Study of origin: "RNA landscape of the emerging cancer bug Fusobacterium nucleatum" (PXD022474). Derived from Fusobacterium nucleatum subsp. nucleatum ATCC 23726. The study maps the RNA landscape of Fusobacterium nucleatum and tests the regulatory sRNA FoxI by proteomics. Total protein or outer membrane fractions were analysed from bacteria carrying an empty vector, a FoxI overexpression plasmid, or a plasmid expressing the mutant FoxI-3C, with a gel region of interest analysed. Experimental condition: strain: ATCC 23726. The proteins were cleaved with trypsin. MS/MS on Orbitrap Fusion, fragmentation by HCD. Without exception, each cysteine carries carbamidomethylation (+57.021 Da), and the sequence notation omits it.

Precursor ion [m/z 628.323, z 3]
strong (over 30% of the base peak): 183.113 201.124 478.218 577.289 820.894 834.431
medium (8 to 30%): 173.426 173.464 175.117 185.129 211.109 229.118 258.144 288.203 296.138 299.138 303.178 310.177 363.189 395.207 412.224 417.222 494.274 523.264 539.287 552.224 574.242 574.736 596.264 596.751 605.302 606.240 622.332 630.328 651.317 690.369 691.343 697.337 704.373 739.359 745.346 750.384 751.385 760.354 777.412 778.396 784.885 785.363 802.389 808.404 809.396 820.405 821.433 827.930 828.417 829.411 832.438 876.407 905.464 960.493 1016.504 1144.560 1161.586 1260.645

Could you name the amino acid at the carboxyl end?
Lysine, written K.

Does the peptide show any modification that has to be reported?
None to report.

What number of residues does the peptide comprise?
Number of residues: 18.

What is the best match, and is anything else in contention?
1) EVVGTHVQQAGSLVDSEK - 99%

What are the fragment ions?
201.124  a2
834.431  y8
577.289  y5
478.218  y4
832.438  b8-H2O
363.189  y3
229.118  b2
395.207  VGTH internal
905.464  y9
690.369  y6
827.930  y16++
704.373  b7-H2O
960.493  b9-H2O
417.222  b8-NH3++
605.302  b6-H2O
778.396  y15++
1161.586  y11
296.138  GTH internal
777.412  y7
211.109  b2-H2O
622.332  precursor-H2O+++
1260.645  y12
1144.560  y11-NH3
258.144  y2-H2O
1016.504  y10-NH3
310.177  b3-H2O

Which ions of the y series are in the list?
y3, y4, y5, y6, y7, y8, y9, y11, y12, y15 and y16.

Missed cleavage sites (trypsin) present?
No missed cleavages.

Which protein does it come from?
Alanine--tRNA ligase (alaS, D5RBP3), residues 568 to 585.

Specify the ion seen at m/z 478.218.
Peak m/z 478.218 -> y4: the last 4 residues (DSEK), charge 1+.